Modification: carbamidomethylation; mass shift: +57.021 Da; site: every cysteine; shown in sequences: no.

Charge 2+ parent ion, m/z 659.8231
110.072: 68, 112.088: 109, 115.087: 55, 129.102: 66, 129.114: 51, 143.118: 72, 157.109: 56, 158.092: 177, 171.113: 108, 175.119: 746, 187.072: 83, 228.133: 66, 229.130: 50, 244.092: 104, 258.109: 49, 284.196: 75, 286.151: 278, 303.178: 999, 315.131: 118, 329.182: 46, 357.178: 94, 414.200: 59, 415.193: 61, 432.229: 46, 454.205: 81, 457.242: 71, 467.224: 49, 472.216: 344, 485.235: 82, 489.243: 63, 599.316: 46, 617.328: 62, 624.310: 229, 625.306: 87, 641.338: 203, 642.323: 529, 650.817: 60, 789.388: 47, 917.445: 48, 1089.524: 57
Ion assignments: 175.119 -> y1 +R, 432.229 -> y3 +AW, 789.388 -> y6 +EDL, 917.445 -> y7 +Q, 1089.524 -> y9 +TA, 157.109 -> y1-H2O, 158.092 -> y1-NH3, 650.817 -> prec-H2O^2, 112.088 -> immonium R-NH3, 129.114 -> immonium R
Possible identities:
* QTTAQEDLAWR (99%)
Elemental formula: C56H87N17O20; Intensity explained: 25%; Cleavages seen: 5 of 10; Source protein: DUF3035 domain-containing protein (Pden_2716, A1B5K6); Residues: 109-119; Protein's organism: Paracoccus denitrificans; Precursor neutral mass: 1317.632 Da

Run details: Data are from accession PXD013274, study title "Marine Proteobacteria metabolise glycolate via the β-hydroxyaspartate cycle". Organism of origin: Paracoccus denitrificans PD1222. Sample conditions: strain: PD1222; material: cells; time: mid-exponential phase; extract: SDS lysate, tryptic peptides (SP3). Protein digestion was performed with trypsin. Run on Q Exactive.